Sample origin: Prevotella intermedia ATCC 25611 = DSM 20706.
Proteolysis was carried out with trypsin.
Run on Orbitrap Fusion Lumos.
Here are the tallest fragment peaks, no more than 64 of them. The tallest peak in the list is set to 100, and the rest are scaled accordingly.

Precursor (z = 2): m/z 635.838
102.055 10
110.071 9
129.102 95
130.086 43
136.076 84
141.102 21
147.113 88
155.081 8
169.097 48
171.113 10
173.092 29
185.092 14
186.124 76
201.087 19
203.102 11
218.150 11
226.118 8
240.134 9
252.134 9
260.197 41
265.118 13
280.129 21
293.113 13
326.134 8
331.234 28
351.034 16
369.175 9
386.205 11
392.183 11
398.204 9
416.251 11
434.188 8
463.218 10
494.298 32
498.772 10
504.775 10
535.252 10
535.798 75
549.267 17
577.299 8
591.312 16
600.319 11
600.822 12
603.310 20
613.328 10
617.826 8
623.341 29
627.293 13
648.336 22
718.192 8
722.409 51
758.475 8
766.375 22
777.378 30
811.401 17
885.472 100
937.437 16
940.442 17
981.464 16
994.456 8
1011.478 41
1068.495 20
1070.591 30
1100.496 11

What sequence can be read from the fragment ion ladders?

A precursor at m/z 635.838 with charge 2+ means a neutral mass of 1269.661 Da.

y ladder from the C-terminus, baseline water + proton = 19.018:
y1 147.113: +128.095 = K
y2 260.197: +113.084 = L/I
y3 331.234: +71.037 = A
y4 494.298: +163.064 = Y
y5 623.341: +129.043 = E
y6 722.409: +99.068 = V
y7 885.472: +163.063 = Y
y8 1070.591: +185.119 = K(+57.02)
Spacing between the final y ion and MH+: 200.08 = tentatively A + E, order unknown

With a proton (1.007) as the starting point, the b ladder from the N-terminus reads:
b2 201.087: +200.080 = tentatively A + E, order unknown
b3 386.205: +185.118 = K(+57.02)
b4 549.267: +163.062 = Y
b5 648.336: +99.069 = V
b6 777.378: +129.042 = E
b7 940.442: +163.064 = Y
b8 1011.478: +71.036 = A
Taking water and the last b ion from MH+ leaves 241.18 = tentatively K + L/I, order unknown

Combined: [gap 200.080]K[Carbamidomethyl]YVEYALK. These steps give only the mass of each gap. L stands for leucine or isoleucine, which have the same mass.

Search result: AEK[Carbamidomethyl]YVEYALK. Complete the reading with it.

AE accounts for the 200.080 gap (calc. 200.080).
Calculated mass 1269.661 Da; observed 1269.661 Da.

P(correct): 90%
Fragment matches:
ion	m/z
immonium E	102.06
y1-H2O	129.10
y1-NH3	130.09
immonium Y	136.08
y1	147.11
a2	173.09
b2	201.09
y2	260.20
internal-EY-CO	265.12
internal-EY	293.11
y3	331.23
b3-NH3	369.18
b3	386.21
internal-YVE	392.18
internal-VEYA	463.22
y4	494.30
y8^2	535.80
b4	549.27
internal-EK[Carbamidomethyl]YV	577.30
y9-H2O^2	591.31
y9^2	600.32
y9^2 iso1	600.82
y5	623.34
b5	648.34
y6	722.41
b6	777.38
y7	885.47
b7	940.44
b8-NH3	994.46
b8	1011.48
y8	1070.59